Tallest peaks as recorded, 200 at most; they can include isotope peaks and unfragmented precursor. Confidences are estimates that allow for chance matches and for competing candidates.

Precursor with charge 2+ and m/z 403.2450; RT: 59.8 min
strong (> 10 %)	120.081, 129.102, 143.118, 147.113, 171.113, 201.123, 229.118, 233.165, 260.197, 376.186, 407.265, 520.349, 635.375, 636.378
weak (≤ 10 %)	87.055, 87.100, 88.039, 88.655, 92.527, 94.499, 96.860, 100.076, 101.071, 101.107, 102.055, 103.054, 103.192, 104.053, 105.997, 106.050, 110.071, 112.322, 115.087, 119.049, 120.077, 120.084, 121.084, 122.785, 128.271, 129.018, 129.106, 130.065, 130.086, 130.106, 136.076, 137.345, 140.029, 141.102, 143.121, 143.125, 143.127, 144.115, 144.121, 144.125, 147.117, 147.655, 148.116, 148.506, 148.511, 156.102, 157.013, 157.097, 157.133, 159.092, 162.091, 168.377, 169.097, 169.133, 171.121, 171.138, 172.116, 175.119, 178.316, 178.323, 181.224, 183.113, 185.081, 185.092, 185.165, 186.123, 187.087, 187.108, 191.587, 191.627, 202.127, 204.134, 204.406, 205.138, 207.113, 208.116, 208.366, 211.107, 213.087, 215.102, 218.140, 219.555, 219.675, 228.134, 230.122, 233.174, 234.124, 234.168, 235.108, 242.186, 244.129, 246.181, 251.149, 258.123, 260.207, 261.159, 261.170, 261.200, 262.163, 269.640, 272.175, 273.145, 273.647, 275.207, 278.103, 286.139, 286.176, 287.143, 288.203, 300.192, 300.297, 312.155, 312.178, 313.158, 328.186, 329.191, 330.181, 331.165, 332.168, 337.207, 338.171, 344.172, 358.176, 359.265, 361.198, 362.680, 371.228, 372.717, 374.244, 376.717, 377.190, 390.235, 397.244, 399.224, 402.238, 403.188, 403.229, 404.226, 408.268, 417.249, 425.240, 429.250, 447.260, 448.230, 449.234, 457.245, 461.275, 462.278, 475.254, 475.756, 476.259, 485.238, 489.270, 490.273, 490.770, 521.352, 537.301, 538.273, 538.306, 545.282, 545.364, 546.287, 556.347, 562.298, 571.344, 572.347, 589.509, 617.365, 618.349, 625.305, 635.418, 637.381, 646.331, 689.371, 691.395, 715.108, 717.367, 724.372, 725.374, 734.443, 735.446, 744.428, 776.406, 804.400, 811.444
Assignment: AVDIFIK [very high, 99%]
Mods: none
Chemical formula: C39H64N8O10
Calculated monoisotopic mass: 804.4745 Da
Explained intensity: 80%
Backbone bonds with an ion: 6 of 6
Interpreted peaks:
D immonium 88.039
K immonium 101.107
F immonium 120.081
F immonium+i 121.084
y1-H2O 129.102
y1-NH3 130.086
a2 143.118
y1 147.113
y1+i 148.116
b2 171.113
b2+i 172.116
VD-CO internal 187.108
DI-CO internal 201.123
DI-CO internal+i 202.127
VD internal 215.102
DI internal 229.118
DI internal+i 230.122
IF-CO internal 233.165
IF-CO internal+i 234.168
y2-H2O 242.186
y2 260.197
IF internal 261.159
IF internal+i 262.163
b3 286.139
b3+i 287.143
VDI internal 328.186
VDI internal+i 329.191
a4 371.228
IFI internal 374.244
DIF internal 376.186
DIF internal+i 377.190
y3-NH3 390.235
b4 399.224
y3 407.265
y3+i 408.268
VDIF internal 475.254
VDIF internal+i 476.259
DIFI internal 489.270
DIFI internal+i 490.273
y4 520.349
y4+i 521.352
y5-H2O 617.365
y5-NH3 618.349
y5 635.375
y5+i 636.378
y5+2i 637.381
y6 734.443
y6+i 735.446

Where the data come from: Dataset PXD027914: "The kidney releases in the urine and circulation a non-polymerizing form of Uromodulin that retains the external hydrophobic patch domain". Recorded for this sample: organism: Homo sapiens; method: Orbitrap Fusion Lumos, trypsin digest, EThcD. Digest: trypsin. The data were collected using HCD fragmentation.